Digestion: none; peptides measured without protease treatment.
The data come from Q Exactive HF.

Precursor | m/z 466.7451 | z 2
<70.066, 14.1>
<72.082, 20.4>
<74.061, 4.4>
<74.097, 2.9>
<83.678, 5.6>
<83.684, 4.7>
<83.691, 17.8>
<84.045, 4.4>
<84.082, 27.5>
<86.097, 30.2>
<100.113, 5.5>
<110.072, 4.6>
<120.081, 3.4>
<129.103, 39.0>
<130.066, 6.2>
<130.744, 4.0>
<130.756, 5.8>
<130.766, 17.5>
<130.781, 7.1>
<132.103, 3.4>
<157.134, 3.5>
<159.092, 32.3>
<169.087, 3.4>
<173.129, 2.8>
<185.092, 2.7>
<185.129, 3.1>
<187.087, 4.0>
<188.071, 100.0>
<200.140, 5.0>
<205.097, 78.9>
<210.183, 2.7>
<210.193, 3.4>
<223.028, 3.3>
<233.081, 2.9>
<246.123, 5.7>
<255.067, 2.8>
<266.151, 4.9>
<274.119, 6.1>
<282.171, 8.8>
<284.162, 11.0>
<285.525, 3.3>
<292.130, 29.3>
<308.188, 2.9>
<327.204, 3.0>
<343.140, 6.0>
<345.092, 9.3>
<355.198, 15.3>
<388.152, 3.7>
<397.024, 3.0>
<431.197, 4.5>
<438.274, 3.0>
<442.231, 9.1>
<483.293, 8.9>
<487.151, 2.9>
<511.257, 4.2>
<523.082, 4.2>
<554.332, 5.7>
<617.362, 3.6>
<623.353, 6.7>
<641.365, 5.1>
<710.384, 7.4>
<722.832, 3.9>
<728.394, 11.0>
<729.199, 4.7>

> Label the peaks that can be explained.
205.10 [y1+] | 159.09 [W immonium] | 292.13 [y2+] | 84.08 [K-NH3 immonium] | 72.08 [V immonium] | 355.20 [internal-APSV] | 70.07 [P immonium] | 284.16 [internal-PSV] | 728.39 [b8+] | 442.23 [internal-PSVAS] | 483.29 [b5+] | 710.38 [b8-H2O+] | 623.35 [b7-H2O+] | 274.12 [y2-H2O+] | 554.33 [b6+] | 641.37 [b7+] | 200.14 [b2+] | 266.15 [internal-PSV-H2O] | 187.09 [y1-H2O+]

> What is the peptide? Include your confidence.
1. KAPSVASSW: 99%

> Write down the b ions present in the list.
b2, b5, b6, b7 and b8.